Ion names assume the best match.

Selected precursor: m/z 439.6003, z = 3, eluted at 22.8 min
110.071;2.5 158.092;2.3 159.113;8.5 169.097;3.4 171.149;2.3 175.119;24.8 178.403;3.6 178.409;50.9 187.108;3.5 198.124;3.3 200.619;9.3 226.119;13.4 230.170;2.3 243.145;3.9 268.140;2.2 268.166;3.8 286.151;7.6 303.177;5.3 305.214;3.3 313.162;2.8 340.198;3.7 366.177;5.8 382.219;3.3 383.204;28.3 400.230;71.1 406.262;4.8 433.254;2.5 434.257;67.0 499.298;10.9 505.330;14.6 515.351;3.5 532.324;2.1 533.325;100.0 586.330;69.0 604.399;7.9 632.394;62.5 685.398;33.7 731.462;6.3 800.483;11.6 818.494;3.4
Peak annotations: {"y_1+ +R": 175.119, "y_2+ +Q": 303.177, "y_3+ +P": 400.230, "y_3++": 200.619, "y_4+ +V": 499.298, "y_5+ +S": 586.330, "y_6+ +V": 685.398, "b_1+ +[TMTpro]-E": 434.257, "b_2+ +V": 533.325, "b_3+ +V": 632.394, "b_4+ +V": 731.462, "b_5+ +S": 818.494, "y_1-NH3+": 158.092, "y_2-NH3+": 286.151, "y_3-H2O+": 382.219, "y_3-NH3+": 383.204, "b_5-H2O+": 800.483, "a_1+": 406.262, "a_2+": 505.330, "a_3+": 604.399, "internal VS-CO": 159.113, "internal VS-H2O": 169.097, "internal VS": 187.108, "internal PQ-CO": 198.124, "internal PQ": 226.119, "cleaved tag": 305.214}
Proposed peptides:
#1 [TMTpro]-EVVVSVPQR: 0.99
PTMs: a TMTpro tag on the N-terminus
Error: +0.5 ppm
Explained intensity: 86%
From protein: Nuclear pore membrane glycoprotein 210 (NUP210, Q8TEM1)
Precursor neutral mass: 1315.779 Da
Residues the ladder does not order: none

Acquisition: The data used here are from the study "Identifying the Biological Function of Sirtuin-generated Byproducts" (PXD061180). This one is from Homo sapiens. Sample details: strain: HCT116; material: cell lysate; extract: soluble fraction after 48-58 °C heat gradient; multiplexed treatments: water control, O-acetyl-ADP-ribose, ADP-ribose, nicotinamide, NAD, AMP (1 mM each). Cleaved with trypsin. MS2 spectra: HCD, acquired on Orbitrap Fusion Lumos.